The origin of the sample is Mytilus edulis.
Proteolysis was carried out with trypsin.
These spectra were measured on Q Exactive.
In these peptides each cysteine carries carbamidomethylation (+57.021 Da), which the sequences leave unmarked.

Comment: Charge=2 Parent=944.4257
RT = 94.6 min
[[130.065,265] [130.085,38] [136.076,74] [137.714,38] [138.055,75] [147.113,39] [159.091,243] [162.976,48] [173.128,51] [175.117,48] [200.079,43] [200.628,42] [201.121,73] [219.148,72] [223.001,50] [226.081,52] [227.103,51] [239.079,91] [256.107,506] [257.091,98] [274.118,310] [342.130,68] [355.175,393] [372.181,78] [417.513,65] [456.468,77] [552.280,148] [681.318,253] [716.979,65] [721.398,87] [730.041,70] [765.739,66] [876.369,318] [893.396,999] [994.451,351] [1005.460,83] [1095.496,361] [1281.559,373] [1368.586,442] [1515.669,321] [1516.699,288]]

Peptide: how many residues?
16 residues long.

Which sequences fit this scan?
WSVFSGETTPDEYNQK (confident, 99%)

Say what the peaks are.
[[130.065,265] [unknown] [130.085,38] [y1-NH3+] [136.076,74] [immonium Y] [137.714,38] [unknown] [138.055,75] [unknown] [147.113,39] [y1+] [159.091,243] [immonium W] [162.976,48] [unknown] [173.128,51] [unknown] [175.117,48] [unknown] [200.079,43] [unknown] [200.628,42] [unknown] [201.121,73] [unknown] [219.148,72] [unknown] [223.001,50] [unknown] [226.081,52] [unknown] [227.103,51] [unknown] [239.079,91] [unknown] [256.107,506] [b2-H2O+] [257.091,98] [unknown] [274.118,310] [b2+] [342.130,68] [int(PDE)] [355.175,393] [b3-H2O+] [372.181,78] [y3-NH3+] [417.513,65] [unknown] [456.468,77] [unknown] [552.280,148] [y4+] [681.318,253] [y5+] [716.979,65] [unknown] [721.398,87] [unknown] [730.041,70] [unknown] [765.739,66] [unknown] [876.369,318] [y7-NH3+] [893.396,999] [y7+] [994.451,351] [y8+] [1005.460,83] [unknown] [1095.496,361] [y9+] [1281.559,373] [y11+] [1368.586,442] [y12+] [1515.669,321] [y13+] [1516.699,288] [unknown]]